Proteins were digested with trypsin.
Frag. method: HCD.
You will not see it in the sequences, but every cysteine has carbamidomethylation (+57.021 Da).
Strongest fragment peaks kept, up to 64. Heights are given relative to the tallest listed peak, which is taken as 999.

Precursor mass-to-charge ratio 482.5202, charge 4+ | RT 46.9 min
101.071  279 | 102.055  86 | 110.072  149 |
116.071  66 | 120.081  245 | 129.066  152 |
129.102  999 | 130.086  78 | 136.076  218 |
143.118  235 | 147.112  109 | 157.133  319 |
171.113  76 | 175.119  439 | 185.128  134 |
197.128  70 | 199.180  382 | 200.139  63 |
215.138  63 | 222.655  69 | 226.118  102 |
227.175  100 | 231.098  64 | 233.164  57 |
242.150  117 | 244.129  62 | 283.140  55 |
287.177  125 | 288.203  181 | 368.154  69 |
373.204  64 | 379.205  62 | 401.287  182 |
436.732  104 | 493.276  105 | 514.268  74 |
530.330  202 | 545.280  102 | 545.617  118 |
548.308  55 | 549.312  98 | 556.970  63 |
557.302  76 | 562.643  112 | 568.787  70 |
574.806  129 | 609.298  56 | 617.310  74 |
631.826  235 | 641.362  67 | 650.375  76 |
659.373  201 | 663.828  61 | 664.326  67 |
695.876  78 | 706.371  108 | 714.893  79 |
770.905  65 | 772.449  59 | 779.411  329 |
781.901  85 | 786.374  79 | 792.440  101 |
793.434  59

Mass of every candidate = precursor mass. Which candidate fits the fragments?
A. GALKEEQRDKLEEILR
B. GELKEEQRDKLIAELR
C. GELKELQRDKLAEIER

A, i.e. GALKEEQRDKLEEILR.

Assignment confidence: almost certain, 99%
Peaks accounted for:
- 101.071: a(2)
- 102.055: E immonium
- 129.066: b(2)
- 175.119: y(1)
- 242.150: b(3)
- 288.203: y(2)
- 401.287: y(3)
- 530.330: y(4)
- 562.643: y(13) 3+
- 641.362: y(5)-H2O
- 650.375: y(10) 2+
- 659.373: y(5)
- 714.893: y(11) 2+
- 770.905: y(12)-NH3 2+
- 772.449: y(6)
- 779.411: y(12) 2+